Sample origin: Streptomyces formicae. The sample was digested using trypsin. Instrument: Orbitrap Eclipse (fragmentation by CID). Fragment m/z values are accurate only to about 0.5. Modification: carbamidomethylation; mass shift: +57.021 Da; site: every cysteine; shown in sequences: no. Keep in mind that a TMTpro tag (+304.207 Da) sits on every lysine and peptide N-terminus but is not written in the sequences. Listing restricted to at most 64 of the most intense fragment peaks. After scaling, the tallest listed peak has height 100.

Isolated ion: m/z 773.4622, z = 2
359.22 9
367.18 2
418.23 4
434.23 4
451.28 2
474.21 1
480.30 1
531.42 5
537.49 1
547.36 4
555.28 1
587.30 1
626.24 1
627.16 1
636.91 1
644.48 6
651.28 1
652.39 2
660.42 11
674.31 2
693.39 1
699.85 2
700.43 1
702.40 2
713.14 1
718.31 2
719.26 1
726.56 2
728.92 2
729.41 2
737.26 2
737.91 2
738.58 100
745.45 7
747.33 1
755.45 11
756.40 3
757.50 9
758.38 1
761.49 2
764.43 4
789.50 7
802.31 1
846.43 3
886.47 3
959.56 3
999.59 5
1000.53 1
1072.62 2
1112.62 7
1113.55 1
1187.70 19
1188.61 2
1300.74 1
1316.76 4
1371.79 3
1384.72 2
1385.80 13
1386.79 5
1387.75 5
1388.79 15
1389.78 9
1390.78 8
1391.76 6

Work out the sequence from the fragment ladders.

Given a precursor m/z of 773.4622 and a charge of 2+, the neutral mass equals 1544.910 Da.

y ladder from the C-terminus, baseline water + proton = 19.018:
y? 359.22: +340.20 = an unresolved gap
y? 757.50: +398.28 = an unresolved gap
y? 886.47: +128.97 = E
y? 999.59: +113.12 = L/I
y? 1112.62: +113.03 = L/I
MH+ - last y ion: 433.30 = E with the terminal +304.21

b ions read from the N-terminal end; the starting point is a proton (1.007):
b1 434.23: +433.22 = E with the terminal +304.21
b2 547.36: +113.13 = L/I
b3 660.42: +113.06 = L/I
b4 789.50: +129.08 = E
b5 846.43: +56.93 = G
b6 959.56: +113.13 = L/I
b7 1072.62: +113.06 = L/I
b8 1187.70: +115.08 = D
b9 1300.74: +113.04 = L/I
b10 1371.79: +71.05 = A
From the last b ion up to MH+ less water: 156.12 = R

This spectrum was matched to EILEGILDLAR, which has a computed mass of 1544.910 Da. The masses do not tell L from I, so that choice is not read from the ladders.

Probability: 99%
Fragment annotation:
359.22,y3
757.50,y7
886.47,y8
999.59,y9
1112.62,y10
434.23,b1
547.36,b2
660.42,b3
789.50,b4
846.43,b5
959.56,b6
1072.62,b7
1187.70,b8
1300.74,b9
1371.79,b10
764.43,prec-H2O²⁺
758.38,y7+i
1000.53,y9+i
1113.55,y10+i
1188.61,b8+i